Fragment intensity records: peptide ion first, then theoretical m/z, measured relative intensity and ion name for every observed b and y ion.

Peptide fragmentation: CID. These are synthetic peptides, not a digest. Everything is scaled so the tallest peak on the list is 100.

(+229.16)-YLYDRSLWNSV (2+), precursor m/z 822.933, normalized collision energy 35
393.234=17[b1] 470.758=5[b5++] 505.241=6[y4] 506.318=16[b2]
514.274=5[b6++] 570.278=9[y9++] 618.325=7[y5] 663.856=15[b8++]
669.381=9[b3] 705.357=23[y6] 720.877=43[b9++] 764.393=100[b10++]
784.408=67[b4] 861.458=62[y7] 940.509=5[b5] 976.485=9[y8]
1027.541=2[b6] 1139.548=20[y9] 1140.625=16[b7] 1252.632=22[y10]
1326.704=6[b8] 1440.747=1[b9]

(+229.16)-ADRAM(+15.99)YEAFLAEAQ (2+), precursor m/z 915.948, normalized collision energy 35
301.207=1[b1] 416.234=7[b2] 418.193=2[y4] 531.277=2[y5]
541.761=2[b7++] 572.335=1[b3] 577.279=2[b8++] 643.372=2[b4]
650.813=13[b9++] 678.346=2[y6] 707.355=27[b10++] 708.335=5[y12++]
742.874=36[b11++] 749.383=6[y7] 765.848=2[y13++] 790.408=2[b5]
807.395=74[b12++] 842.914=100[b13++] 878.425=1[y8] 953.471=2[b6]
1082.514=5[b7] 1153.551=4[b8] 1300.619=5[b9] 1413.703=5[b10]
1415.662=5[y12] 1484.740=4[b11] 1613.783=2[b12] 1684.820=2[b13]

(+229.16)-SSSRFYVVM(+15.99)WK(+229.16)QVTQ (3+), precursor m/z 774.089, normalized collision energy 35
248.124=19[y2] 317.202=5[b1] 324.187=24[b4++] 397.722=10[b5++]
404.234=5[b2] 475.251=10[y4] 479.253=24[b6++] 528.787=52[b7++]
578.322=57[b8++] 647.367=5[b4] 651.839=57[b9++] 682.384=100[y9++]
744.879=24[b10++] 763.916=10[y10++] 832.509=48[y5] 915.500=14[y12++]
923.508=38[b11++] 957.499=14[b6] 959.016=14[y13++] 987.537=43[b12++]
1002.532=19[y14++] 1018.588=57[y6] 1037.071=81[b13++] 1056.568=33[b7]
1087.595=48[b14++] 1155.636=33[b8] 1165.624=14[y7] 1264.692=10[y8]
1302.671=10[b9]

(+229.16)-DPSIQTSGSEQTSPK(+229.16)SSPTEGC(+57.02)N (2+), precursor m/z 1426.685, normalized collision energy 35
529.282=6[b3] 642.366=17[b4] 677.256=9[y6] 747.359=3[y12++]
764.288=2[y7] 770.425=22[b5] 851.320=2[y8] 871.472=13[b6]
958.504=14[b7] 1001.528=20[b15++] 1015.526=9[b8] 1045.044=16[b16++]
1088.560=21[b17++] 1102.558=9[b9] 1106.005=1[y19++] 1137.087=2[b18++]
1162.547=1[y20++] 1187.611=16[b19++] 1206.063=1[y21++] 1208.578=4[y9]
1231.600=32[b10] 1252.132=100[b20++] 1254.590=16[y22++] 1280.643=7[b21++]
1305.631=61[y10] 1359.659=29[b11] 1360.658=39[b22++] 1392.663=20[y11]
1460.707=20[b12] 1493.710=13[y12] 1547.739=39[b13] 1621.769=7[y13]
1644.791=1[b14] 1750.812=3[y14] 1837.844=3[y15] 1894.865=6[y16]
1981.897=8[y17]

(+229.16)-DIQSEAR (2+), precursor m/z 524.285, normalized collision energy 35
175.119=11[y1] 246.156=75[y2] 345.197=20[b1] 375.199=1[y3]
458.281=8[b2] 462.231=4[y4] 586.340=15[b3] 590.289=4[y5]
673.372=13[b4] 703.373=21[y6] 802.414=100[b5] 873.452=20[b6]

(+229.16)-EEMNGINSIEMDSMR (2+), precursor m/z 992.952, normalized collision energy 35
306.159=3[y2] 359.213=21[b1] 393.191=97[y3] 441.196=3[y7++]
484.712=6[y8++] 488.255=68[b2] 508.218=12[y4] 598.276=6[y10++]
619.296=44[b3] 639.259=50[y5] 683.808=9[y12++] 733.339=53[b4]
768.302=35[y6] 790.360=50[b5] 813.850=6[y14++] 881.386=18[y7]
903.444=88[b6] 968.418=50[y8] 1017.487=29[b7] 1082.460=41[y9]
1104.519=21[b8] 1195.545=12[y10] 1217.603=35[b9] 1252.566=59[y11]
1346.646=56[b10] 1366.609=41[y12] 1477.686=9[b11] 1497.649=35[y13]
1592.713=100[b12] 1626.692=24[y14] 1679.745=3[b13] 1810.786=24[b14]

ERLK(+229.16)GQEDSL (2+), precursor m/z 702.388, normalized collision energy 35
471.290=3[b6++] 535.811=10[b7++] 593.325=100[b8++] 636.841=14[b9++]
637.867=23[y9++] 648.284=1[y6] 1005.541=1[y7] 1118.625=2[y8]

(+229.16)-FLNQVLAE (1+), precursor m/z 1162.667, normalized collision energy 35
377.239=5[b1] 490.323=7[b2] 604.366=11[b3] 732.424=50[b4]
786.436=2[y7] 831.493=88[b5] 944.577=100[b6] 1015.614=96[b7]